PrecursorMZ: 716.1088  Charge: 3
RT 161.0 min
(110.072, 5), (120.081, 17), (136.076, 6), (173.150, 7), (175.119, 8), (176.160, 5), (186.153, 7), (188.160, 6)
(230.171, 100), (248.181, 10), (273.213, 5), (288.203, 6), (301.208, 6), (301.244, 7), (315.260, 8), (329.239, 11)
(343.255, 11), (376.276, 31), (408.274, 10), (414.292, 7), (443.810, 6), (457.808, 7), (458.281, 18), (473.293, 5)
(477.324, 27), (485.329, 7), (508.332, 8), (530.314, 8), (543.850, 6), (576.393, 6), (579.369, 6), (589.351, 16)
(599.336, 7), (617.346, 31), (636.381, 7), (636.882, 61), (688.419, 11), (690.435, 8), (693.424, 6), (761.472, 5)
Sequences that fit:
  [TMT6plex]-IDK[TMT6plex]VTAADLANVTK[TMT6plex]	0.99
Chemical formula: C87[13C]12H171N20[15N]3O28
Theoretical neutral mass: 2145.2978 Da
Explained intensity: 61%
Bond coverage: 13 of 13
Organism: Emiliania huxleyi
Order not shown by the fragments: none
Peaks accounted for: whole tag 230.171, a1 315.260, b1 343.255, y1 376.276, b3^2 408.274, b4^2 457.808, b2 458.281, int(DK[TMT6plex]) 473.293, y2 477.324, b5^2 508.332, b6^2 543.850, y3 576.393, b7^2 579.369, b8^2 636.882, y4 690.435, b9^2 693.424, y5 761.472

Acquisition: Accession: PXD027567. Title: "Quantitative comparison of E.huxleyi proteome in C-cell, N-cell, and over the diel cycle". Species sampled: Emiliania huxleyi. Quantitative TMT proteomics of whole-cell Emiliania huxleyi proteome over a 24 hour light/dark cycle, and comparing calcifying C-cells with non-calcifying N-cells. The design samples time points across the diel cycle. Protease for the digest: trypsin. The peptide ions were fragmented by HCD; the mass spectrometer was Q Exactive HF.